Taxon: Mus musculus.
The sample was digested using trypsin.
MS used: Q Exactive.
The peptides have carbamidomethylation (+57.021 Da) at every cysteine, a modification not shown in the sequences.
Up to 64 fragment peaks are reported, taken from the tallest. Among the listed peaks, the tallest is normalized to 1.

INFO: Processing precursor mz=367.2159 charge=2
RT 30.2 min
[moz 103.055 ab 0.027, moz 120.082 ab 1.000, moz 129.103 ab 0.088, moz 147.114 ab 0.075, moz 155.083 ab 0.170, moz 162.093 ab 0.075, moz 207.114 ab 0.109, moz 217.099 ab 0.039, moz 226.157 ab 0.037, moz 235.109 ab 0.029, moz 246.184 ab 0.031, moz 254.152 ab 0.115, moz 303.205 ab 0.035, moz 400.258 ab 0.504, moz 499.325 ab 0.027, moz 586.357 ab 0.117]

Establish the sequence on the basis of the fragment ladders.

Neutral precursor mass: 732.417 Da, from m/z 367.2159 at charge 2+.

With water plus a proton (19.018) as the starting point, the y ladder from the C-terminus reads:
y1 147.114: +128.096 = K
y2 246.184: +99.070 = V
y3 303.205: +57.021 = G
y4 400.258: +97.053 = P
y5 499.325: +99.067 = V
y6 586.357: +87.032 = S
Intact peptide (MH+) less the final y ion: 147.07 = F

Result: FSVPGVK, 732.417 Da (calculated).

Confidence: 0.99
Peak identities:
immonium F: 120.082
y(4): 400.258
int PG: 155.083
y(6): 586.357
int VPG: 254.152
a(2): 207.114
y(1)-H2O: 129.103
y(1): 147.114
b(2)-H2O: 217.099
y(3): 303.205
y(2): 246.184
b(2): 235.109
y(5): 499.325